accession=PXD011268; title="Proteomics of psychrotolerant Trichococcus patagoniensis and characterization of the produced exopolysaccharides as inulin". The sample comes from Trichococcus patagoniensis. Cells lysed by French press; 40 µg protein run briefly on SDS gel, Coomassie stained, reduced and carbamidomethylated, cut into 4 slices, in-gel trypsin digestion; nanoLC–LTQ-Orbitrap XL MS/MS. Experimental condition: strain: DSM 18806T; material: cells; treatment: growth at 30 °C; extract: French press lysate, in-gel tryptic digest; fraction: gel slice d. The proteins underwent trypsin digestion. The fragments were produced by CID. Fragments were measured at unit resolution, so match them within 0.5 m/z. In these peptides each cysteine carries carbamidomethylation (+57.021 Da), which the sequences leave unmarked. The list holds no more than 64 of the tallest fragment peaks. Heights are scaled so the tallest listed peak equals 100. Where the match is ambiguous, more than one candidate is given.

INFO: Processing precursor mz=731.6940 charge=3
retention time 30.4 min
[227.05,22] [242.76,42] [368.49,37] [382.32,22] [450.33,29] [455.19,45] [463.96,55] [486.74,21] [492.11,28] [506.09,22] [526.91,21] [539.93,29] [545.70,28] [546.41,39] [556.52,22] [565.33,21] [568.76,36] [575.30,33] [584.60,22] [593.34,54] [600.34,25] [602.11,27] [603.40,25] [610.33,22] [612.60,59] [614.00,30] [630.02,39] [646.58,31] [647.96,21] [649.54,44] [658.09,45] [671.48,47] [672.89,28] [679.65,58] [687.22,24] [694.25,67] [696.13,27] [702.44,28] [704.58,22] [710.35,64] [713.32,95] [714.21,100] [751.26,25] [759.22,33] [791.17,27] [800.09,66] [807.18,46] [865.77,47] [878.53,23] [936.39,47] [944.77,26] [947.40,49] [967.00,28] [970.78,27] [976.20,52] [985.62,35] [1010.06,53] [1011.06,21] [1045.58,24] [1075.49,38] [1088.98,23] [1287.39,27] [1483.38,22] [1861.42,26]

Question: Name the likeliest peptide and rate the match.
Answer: EIAETKMVDLNAADVEAAM(ox)R
Match confidence: high, 99%

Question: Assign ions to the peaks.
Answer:
242.76,b2
463.96,y4
556.52,b10-H2O++
593.34,y5
614.00,b11-H2O++ or b11-NH3++
646.58,y12++
658.09,b12++
687.22,y13-NH3++ or y13-H2O++
694.25,b13++
696.13,y13++
751.26,b14++
807.18,y7
865.77,b16++
936.39,b18++
967.00,y18-H2O++
976.20,y18++
1010.06,b19++

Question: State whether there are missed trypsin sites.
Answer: 1, located after K6.